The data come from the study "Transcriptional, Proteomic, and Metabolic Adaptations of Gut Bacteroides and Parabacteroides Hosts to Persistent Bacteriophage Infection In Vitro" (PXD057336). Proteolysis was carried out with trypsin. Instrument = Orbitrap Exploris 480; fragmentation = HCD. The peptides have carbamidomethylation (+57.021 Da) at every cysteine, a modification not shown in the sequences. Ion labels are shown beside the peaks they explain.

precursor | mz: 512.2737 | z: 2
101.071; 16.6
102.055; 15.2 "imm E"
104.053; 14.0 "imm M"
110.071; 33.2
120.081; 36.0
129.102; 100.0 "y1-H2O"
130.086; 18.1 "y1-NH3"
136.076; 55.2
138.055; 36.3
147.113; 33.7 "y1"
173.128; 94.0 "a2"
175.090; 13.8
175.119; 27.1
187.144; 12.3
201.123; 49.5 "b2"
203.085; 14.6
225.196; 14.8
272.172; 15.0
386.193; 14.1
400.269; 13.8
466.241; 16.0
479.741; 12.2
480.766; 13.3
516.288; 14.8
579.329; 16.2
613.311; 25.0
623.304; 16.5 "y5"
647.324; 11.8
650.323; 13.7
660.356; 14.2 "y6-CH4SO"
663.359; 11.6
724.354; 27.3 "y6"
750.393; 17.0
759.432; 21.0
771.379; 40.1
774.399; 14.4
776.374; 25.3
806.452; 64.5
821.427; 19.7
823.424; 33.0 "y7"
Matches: {"SIVTSLEM[Oxidation]K": "99%"}
Modifications: oxidation on M8
Molecular formula: C43H78N10O16S
Calculated monoisotopic mass: 1022.5318 Da
Intensity explained: 39%
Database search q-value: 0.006
Precursor neutral mass: 1022.533 Da
Residues whose order the peaks leave open: S1-I2, S5-M8